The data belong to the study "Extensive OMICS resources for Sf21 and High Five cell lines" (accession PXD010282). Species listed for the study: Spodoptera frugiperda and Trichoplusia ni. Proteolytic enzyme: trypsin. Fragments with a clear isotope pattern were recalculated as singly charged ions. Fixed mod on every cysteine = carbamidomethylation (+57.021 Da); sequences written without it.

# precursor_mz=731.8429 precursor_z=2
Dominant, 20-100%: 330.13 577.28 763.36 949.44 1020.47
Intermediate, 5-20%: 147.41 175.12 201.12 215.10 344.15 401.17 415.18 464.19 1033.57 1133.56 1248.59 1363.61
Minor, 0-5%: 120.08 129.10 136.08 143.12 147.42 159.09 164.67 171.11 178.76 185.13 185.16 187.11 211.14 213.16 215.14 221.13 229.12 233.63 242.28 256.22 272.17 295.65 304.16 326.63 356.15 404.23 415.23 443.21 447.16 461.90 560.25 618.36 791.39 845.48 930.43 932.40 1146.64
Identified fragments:
175.12  y1 +R
304.16  y2 +E
464.19  y3 +C
577.28  y4 +L
763.36  y5 +W
949.44  y6 +W
1020.47  y7 +A
1133.56  y8 +L
1248.59  y9 +D
1363.61  y10 +D
215.10  b2 +VD
330.13  b3 +D
443.21  b4 +L
447.16  y3-NH3
560.25  y4-NH3
932.40  y6-NH3
187.11  a2
185.13  int(LA)
201.12  int(DL-CO)
229.12  int(DL)
344.15  int(DDL)
415.18  int(DDLA)
159.09  imm. W
Sequences that fit:
1. VDDLAWWLCER, probability 0.99
PTMs: only the fixed ones
Explained intensity: 83%
Source protein: Geranylgeranyl transferase type-2 subunit beta (LOC113492201, A0A7E5VAP8)
Residues: 213-223